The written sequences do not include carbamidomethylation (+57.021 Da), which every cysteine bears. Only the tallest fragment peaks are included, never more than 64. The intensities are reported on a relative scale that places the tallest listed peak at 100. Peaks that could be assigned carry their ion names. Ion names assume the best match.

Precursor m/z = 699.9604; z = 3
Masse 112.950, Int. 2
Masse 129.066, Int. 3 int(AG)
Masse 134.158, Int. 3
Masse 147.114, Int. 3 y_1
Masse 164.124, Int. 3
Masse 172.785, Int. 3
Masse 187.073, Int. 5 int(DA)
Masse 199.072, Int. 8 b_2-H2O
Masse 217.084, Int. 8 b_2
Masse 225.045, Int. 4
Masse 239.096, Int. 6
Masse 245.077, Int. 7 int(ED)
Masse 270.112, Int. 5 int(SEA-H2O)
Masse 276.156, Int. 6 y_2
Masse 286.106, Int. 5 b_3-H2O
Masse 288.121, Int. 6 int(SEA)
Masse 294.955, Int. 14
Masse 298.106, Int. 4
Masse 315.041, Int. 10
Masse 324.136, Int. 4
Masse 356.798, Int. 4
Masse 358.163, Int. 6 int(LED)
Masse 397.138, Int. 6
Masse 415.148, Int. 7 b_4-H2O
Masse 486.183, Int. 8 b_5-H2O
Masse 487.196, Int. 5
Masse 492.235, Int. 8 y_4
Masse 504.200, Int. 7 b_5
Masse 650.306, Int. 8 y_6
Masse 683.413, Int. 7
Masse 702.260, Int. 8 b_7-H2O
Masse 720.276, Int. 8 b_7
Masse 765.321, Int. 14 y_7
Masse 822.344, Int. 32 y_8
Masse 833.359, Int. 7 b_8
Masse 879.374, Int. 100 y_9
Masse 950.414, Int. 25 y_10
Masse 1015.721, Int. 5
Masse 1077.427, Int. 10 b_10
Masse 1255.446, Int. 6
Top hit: ESSEASQ[+0.9840]LEDAAGGDSASEEK
Est. probability: 0.99
Elemental formula: C81H128N22O43
Precursor error: +4.2 ppm
Backbone bonds with an ion: 13 of 20
Protein: F-box only protein 34 (FBXO34, Q9NWN3)
Residues: 504-524
Measured neutral mass: 2096.859 Da
Order not fixed by the main ion series: E1-S2, S3-A5, S6-Q7, E9-D10, S16-A17, S18-E19

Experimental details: Species sampled: Homo sapiens. Protease for the digest: trypsin. Fragmentation type: HCD.